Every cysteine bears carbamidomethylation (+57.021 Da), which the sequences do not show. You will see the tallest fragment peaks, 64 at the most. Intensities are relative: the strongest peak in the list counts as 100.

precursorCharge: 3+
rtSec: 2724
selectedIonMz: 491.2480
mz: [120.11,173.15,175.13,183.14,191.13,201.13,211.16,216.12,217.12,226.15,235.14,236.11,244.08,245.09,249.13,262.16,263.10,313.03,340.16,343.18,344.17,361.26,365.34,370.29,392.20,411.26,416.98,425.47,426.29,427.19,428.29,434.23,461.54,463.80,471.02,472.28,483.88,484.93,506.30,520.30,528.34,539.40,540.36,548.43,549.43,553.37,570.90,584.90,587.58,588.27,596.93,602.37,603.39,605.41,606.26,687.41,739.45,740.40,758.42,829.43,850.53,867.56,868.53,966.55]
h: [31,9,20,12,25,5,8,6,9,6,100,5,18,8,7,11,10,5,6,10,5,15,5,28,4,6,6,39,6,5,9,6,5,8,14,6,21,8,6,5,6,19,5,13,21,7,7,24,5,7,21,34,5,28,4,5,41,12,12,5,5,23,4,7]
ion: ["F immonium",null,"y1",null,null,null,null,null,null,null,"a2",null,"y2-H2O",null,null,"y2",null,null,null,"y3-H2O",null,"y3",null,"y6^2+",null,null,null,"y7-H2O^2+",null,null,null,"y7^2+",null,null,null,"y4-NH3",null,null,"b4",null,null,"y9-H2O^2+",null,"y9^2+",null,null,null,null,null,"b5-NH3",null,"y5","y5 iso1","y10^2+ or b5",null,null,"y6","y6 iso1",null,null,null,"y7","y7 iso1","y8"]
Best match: DFNEVQHLQVSR
Probability: 99%
Molecular formula: C63H98N20O21
Calculated monoisotopic mass: 1470.7215 Da
Mass error: +0.4 ppm
Matched intensity: 58%
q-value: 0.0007

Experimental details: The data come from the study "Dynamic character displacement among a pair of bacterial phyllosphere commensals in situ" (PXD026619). Species listed for the study: Rhizobium sp. Leaf68 and Sphingomonas sp. Leaf257. Protease: trypsin. Instrument: Orbitrap Fusion, HCD. Fragment masses are of low resolution, good to about 0.5 m/z.